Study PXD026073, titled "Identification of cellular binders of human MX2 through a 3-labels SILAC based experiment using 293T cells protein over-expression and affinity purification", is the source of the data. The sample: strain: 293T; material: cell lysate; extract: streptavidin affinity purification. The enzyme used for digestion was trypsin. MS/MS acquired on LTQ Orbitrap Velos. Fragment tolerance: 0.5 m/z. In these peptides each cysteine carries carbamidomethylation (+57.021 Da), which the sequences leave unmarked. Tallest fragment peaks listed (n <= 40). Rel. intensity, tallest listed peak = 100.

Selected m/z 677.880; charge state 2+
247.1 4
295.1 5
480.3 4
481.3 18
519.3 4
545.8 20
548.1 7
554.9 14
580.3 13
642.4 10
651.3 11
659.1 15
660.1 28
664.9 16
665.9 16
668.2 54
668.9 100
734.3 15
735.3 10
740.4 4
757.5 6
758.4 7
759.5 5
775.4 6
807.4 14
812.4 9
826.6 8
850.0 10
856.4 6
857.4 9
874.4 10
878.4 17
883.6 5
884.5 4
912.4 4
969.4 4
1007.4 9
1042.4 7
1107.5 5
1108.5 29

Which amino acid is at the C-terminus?
Residue: lysine (K).

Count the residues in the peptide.
13 residues long.

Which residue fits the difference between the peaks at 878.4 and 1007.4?
Peak-to-peak difference 129.0; matches glutamate (E), residue mass 129.0.

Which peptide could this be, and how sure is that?
VFTEANLVSVGSK[+4.0251]
Confidence: confident, 99%
Alternatives: none in contention

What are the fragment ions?
295.1 is y3, 481.3 is y5, 580.3 is y6, 807.4 is y8, 878.4 is y9, 1007.4 is y10, 1108.5 is y11, 554.9 is y11(2+), 247.1 is b2, 548.1 is b5, 775.4 is b7, 874.4 is b8, 545.8 is y11-H2O(2+), 758.4 is b7-NH3, 856.4 is b8-H2O, 857.4 is b8-NH3, 1042.4 is b10-H2O, 668.9 is parent-H2O(2+), 759.5 is b7-NH3+i